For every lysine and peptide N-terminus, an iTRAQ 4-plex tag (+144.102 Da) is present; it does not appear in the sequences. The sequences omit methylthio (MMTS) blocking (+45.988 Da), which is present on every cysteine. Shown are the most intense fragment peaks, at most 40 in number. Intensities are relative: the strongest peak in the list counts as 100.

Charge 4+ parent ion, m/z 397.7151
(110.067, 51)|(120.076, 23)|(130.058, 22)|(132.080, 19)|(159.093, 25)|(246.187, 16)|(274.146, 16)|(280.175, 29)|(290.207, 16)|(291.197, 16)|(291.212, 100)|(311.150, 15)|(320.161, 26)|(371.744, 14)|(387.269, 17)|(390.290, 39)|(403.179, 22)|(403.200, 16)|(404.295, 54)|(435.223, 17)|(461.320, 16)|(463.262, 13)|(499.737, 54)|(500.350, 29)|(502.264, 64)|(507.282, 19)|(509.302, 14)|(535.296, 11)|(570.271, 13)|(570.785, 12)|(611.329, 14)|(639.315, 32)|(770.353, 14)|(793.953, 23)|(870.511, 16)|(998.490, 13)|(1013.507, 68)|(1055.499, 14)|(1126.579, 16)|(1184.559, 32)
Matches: {"EEVHMVEWLK": 0.99}
Precursor mass error: -3.6 ppm
Bonds covered: 9 of 9
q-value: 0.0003
Taxon: Arabidopsis thaliana
Precursor neutral mass: 1586.831 Da
Assigned peaks:
y1+: 291.212
b3+: 502.264
y2+: 404.295
b7++: 499.737
b4+: 639.315
b8+: 1184.559
b4++: 320.161
immonium W: 159.093
y2-NH3+: 387.269
b6++: 435.223
b1+: 274.146
b2+: 403.200
b5+: 770.353
b7+: 998.490

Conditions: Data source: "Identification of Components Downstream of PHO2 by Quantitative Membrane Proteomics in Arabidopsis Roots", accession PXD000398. The sample originates from Arabidopsis thaliana. The protease used was trypsin. Instrument of acquisition: TripleTOF 5600.